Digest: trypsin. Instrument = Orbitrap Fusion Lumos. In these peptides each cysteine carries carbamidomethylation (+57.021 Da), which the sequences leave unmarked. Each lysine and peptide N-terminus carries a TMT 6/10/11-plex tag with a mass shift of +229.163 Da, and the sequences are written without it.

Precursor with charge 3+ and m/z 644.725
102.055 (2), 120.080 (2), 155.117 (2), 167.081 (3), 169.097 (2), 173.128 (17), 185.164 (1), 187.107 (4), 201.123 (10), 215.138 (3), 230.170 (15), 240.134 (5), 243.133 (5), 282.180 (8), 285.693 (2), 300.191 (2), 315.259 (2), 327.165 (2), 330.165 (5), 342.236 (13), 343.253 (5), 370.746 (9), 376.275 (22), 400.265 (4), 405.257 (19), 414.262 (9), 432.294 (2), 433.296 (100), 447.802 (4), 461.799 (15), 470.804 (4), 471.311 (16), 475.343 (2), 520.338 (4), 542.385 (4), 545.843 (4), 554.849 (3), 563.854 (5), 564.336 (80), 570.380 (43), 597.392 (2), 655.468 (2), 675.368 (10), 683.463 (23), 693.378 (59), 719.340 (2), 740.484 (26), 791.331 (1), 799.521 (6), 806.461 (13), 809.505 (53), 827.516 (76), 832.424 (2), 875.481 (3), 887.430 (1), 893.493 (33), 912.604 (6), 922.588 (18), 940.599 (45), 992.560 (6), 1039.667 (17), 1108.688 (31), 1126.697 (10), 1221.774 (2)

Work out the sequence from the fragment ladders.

The precursor's neutral mass is 1931.153 Da, given m/z 644.725 and charge 3+.

y series, C-terminal residue first, counted from water plus a proton (19.018):
y1 376.275: +357.257 = K(+229.16)
y2 433.296: +57.021 = G
y3 564.336: +131.040 = M
y4 693.378: +129.042 = E
y5 806.461: +113.083 = L/I
y6 893.493: +87.032 = S
y7 992.560: +99.067 = V
Remaining mass between the last y ion and MH+: 939.60 = a stretch that the mass alone does not identify

b series read N-terminus first; origin at a proton (1.007):
b1 343.253: +342.246 = L/I with the terminal +229.16
b2 471.311: +128.058 = Q
b3 570.380: +99.069 = V
b4 683.463: +113.083 = L/I
b5 740.484: +57.021 = G
b6 827.516: +87.032 = S
b7 940.599: +113.083 = L/I
b8 1039.667: +99.068 = V
b9 1126.697: +87.030 = S

IQVLGSLVSLEMGK matches; calculated mass 1931.153 Da. These steps cannot tell L from I.

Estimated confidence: 99%
Interpreted peaks:
102.055 → immonium E
169.097 → VS-H2O internal
173.128 → SL-CO internal
187.107 → VS internal
201.123 → SL internal
215.138 → LE-CO internal
230.170 → cleaved tag
243.133 → LE internal
282.180 → SLV-H2O internal
300.191 → SLV internal
315.259 → a1
330.165 → SLE internal
343.253 → b1
376.275 → y1
433.296 → y2
471.311 → b2
542.385 → a3
564.336 → y3
570.380 → b3
655.468 → a4
675.368 → y4-H2O
683.463 → b4
693.378 → y4
740.484 → b5
799.521 → a6
806.461 → y5
809.505 → b6-H2O
827.516 → b6
875.481 → y6-H2O
893.493 → y6
912.604 → a7
922.588 → b7-H2O
940.599 → b7
992.560 → y7
1039.667 → b8
1108.688 → b9-H2O
1126.697 → b9
1221.774 → b10-H2O